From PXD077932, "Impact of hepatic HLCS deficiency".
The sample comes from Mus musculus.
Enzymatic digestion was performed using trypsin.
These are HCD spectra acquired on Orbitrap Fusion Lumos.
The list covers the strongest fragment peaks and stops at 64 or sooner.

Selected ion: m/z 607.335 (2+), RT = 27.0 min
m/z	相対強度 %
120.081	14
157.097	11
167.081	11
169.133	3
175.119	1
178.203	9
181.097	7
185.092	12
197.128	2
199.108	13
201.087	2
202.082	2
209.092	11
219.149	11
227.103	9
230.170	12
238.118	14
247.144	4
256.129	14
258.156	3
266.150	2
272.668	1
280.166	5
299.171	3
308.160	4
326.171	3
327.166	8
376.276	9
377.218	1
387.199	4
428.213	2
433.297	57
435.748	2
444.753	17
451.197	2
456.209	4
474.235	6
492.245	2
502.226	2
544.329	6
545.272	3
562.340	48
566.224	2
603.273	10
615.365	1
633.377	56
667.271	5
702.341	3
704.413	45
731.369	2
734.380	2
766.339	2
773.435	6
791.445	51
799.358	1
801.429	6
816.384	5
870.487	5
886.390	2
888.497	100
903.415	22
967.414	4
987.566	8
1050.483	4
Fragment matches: [(376.276, "y1+"), (433.297, "y2+"), (562.340, "y3+"), (633.377, "y4+"), (704.413, "y5+"), (791.445, "y6+"), (888.497, "y7+"), (444.753, "y7++"), (987.566, "y8+"), (227.103, "b2+"), (326.171, "b3+"), (544.329, "y3-H2O+"), (615.365, "y4-H2O+"), (773.435, "y6-H2O+"), (870.487, "y7-H2O+"), (435.748, "y7-H2O++"), (209.092, "b2-H2O+"), (308.160, "b3-H2O+"), (492.245, "b5-H2O+"), (199.108, "a2+"), (157.097, "PS-CO internal"), (167.081, "PS-H2O internal"), (169.133, "PV-CO internal"), (185.092, "PS internal"), (197.128, "PV internal"), (201.087, "AE internal"), (238.118, "PSA-H2O internal"), (256.129, "PSA internal"), (327.166, "PSAA internal"), (456.209, "PSAAE internal"), (230.170, "whole tag")]
Interpretation: EPVPSAAEGK[TMT6plex] (confident)
Elemental formula: C50[13C]4H89N12[15N]O18
Explained intensity: 78%
Bonds covered: 8 of 9
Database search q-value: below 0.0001
Protein match: Caveolae-associated protein 2 (Cavin2, Q63918)